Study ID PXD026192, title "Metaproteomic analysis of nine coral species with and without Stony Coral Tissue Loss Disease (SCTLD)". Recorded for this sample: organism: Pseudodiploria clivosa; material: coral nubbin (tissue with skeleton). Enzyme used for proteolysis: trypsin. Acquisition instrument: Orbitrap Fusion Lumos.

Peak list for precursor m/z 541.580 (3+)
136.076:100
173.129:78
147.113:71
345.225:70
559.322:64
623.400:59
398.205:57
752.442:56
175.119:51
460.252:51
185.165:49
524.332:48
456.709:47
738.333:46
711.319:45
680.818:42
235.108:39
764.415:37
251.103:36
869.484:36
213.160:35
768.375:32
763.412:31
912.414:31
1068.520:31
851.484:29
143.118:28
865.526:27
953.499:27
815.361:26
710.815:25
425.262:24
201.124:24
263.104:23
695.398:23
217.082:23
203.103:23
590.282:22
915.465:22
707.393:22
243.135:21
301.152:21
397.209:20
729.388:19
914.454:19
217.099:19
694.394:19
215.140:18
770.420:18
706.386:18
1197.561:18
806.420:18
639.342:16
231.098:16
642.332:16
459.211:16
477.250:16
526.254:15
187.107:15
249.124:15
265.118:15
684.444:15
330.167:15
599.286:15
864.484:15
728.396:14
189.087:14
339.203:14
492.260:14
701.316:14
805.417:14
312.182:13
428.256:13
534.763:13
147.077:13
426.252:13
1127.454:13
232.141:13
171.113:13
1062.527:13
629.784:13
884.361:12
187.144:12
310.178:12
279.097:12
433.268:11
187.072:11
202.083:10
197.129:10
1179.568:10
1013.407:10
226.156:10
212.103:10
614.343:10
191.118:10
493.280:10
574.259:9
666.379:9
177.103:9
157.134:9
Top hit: FDYEDGKELESYK
Certainty: 99%
Alternative assignments: none
Mods: none | Formula: C73H103N15O27 | Monoisotopic mass: 1621.7148 Da | Share of listed intensity explained: 26% | Neutral mass: 1621.718 Da | Stretches of unproven order: G6-K7
Peak annotations:
Y immonium	136.076
y1	147.113
y12++	738.333
y11++	680.818
a2	235.108
y6	768.375
y9	1068.520
y8	953.499
b2	263.104
y10-H2O++	590.282
internal-DGK	301.152
y3	397.209
y10	1197.561
y5	639.342
internal-ELES	459.211
y8++	477.250
y4	526.254
internal-LES	330.167
y10++	599.286
y9++	534.763
y2-NH3++	147.077
y2	310.178
y10-H2O	1179.568